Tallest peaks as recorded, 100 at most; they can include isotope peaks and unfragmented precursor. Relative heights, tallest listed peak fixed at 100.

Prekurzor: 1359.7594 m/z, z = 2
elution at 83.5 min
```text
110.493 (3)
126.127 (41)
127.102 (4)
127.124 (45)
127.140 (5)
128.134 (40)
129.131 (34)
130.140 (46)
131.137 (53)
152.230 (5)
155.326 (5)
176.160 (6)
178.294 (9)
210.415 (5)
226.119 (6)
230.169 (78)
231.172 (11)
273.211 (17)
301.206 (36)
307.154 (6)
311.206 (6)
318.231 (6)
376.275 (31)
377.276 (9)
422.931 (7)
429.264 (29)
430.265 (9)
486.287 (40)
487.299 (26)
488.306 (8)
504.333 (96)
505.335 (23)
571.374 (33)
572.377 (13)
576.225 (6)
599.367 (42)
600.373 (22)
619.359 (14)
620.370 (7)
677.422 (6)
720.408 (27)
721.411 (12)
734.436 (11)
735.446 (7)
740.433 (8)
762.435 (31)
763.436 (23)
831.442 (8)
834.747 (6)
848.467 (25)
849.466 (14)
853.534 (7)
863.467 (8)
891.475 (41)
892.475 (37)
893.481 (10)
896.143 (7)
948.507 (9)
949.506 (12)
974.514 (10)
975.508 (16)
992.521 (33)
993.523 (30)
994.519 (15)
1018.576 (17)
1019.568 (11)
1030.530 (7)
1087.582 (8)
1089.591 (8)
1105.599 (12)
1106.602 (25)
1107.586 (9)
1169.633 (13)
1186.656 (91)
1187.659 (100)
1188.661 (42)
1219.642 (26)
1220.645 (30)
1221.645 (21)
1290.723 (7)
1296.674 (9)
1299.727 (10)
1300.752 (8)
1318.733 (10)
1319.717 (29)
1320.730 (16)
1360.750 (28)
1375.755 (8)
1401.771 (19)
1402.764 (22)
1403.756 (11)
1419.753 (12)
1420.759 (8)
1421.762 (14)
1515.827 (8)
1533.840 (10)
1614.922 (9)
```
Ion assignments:
| m/z | ion |
|---|---|
| 376.275 | y1 +K(tmt) |
| 504.333 | y2 +Q |
| 619.359 | y3 +D |
| 720.408 | y4 +T |
| 848.467 | y5 +Q |
| 1018.576 | y7 +GI |
| 1089.591 | y8 +A |
| 1186.656 | y9 +P |
| 1299.727 | y10 +I |
| 301.206 | b1 +(tmt)-A |
| 429.264 | b2 +Q |
| 486.287 | b3 +G |
| 599.367 | b4 +L |
| 762.435 | b5 +Y |
| 891.475 | b6 +E |
| 992.521 | b7 +T |
| 1105.599 | b8 +I |
| 1219.642 | b9 +N |
| 1318.733 | b10 +V |
| 1419.753 | b11 +T |
| 487.299 | y2-NH3 |
| 831.442 | y5-NH3 |
| 1169.633 | y9-NH3 |
| 974.514 | b7-H2O |
| 975.508 | b7-NH3 |
| 1087.582 | b8-H2O |
| 1401.771 | b11-H2O |
| 1515.827 | b12-NH3 |
| 273.211 | a1 |
| 571.374 | a4 |
| 734.436 | a5 |
| 1290.723 | a10 |
| 226.119 | int. PAG |
| 230.169 | cleaved tag |
| 126.127 | reporter |
| 127.124 | reporter |
| 128.134 | reporter |
| 129.131 | reporter |
| 130.140 | reporter |
| 131.137 | reporter |
| 231.172 | cleaved tag isotope |
| 377.276 | y1 isotope |
| 430.265 | b2 isotope |
| 488.306 | y2-NH3 isotope |
| 505.335 | y2 isotope |
| 572.377 | a4 isotope |
| 600.373 | b4 isotope |
| 721.411 | y4 isotope |
| 763.436 | b5 isotope |
| 849.466 | y5 isotope |
| 892.475 | b6 isotope |
| 893.481 | b6 2nd isotope |
| 993.523 | b7 isotope |
| 994.519 | b7 2nd isotope |
| 1187.659 | y9 isotope |
| 1188.661 | y9 2nd isotope |
| 1220.645 | b9 isotope |
| 1221.645 | b9 2nd isotope |
| 1402.764 | b11-H2O isotope |
| 1403.756 | b11-H2O 2nd isotope |
| 1420.759 | b11 isotope |
Likeliest peptide: (tmt)-AQGLYETINVTIPAGIQTDQK(tmt) (0.99)
Elemental formula: C115[13C]8H202N28[15N]2O38; Intensity explained: 83%; Cleavages seen: 19 of 20; From protein: DnaJ homolog subfamily A member 3, mitochondrial (Dnaja3, Q99M87); Position in protein: 365-385; Taxon: Mus musculus; Measured neutral mass: 2717.504 Da

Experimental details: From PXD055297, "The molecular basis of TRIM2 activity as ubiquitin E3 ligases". Species listed for the study: Homo sapiens and Mus musculus. Proteins were subjected to digestion with trypsin. The fragmentation method was HCD.